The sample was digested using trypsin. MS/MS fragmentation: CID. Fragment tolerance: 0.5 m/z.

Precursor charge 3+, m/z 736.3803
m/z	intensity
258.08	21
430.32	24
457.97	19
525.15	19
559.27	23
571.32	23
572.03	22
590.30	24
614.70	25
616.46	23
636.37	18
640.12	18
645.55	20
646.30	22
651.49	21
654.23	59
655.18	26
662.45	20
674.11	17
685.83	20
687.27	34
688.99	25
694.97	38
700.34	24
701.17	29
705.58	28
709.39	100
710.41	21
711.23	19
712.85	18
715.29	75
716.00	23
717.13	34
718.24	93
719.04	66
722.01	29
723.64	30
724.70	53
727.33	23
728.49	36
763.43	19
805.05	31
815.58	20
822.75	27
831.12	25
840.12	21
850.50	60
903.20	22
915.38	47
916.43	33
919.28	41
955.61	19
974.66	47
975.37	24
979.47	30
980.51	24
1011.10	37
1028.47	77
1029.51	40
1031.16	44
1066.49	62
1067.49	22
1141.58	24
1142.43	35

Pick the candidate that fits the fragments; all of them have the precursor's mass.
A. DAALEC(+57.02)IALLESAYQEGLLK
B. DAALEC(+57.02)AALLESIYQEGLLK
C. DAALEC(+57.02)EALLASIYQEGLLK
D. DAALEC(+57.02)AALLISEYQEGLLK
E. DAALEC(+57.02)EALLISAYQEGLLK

D, peptide DAALEC(+57.02)AALLISEYQEGLLK. Totals of matched b and y ions: 9 for A, 11 for B, 10 for C, 14 for D and 10 for E.

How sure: confident
Assignments: 258.08 = b3+, 430.32 = y4+, 559.27 = y5+, 571.32 = b11++, 590.30 = y10++, 614.70 = b12++, 687.27 = y6+, 850.50 = y7+, 915.38 = b9+, 916.43 = b9+ 13C, 919.28 = y16++, 974.66 = b18++, 975.37 = y17++, 979.47 = y8+, 980.51 = y8+ 13C, 1011.10 = y18++, 1028.47 = b10+, 1029.51 = b10+ 13C, 1031.16 = b19++, 1066.49 = y9+, 1067.49 = y9+ 13C, 1141.58 = b11+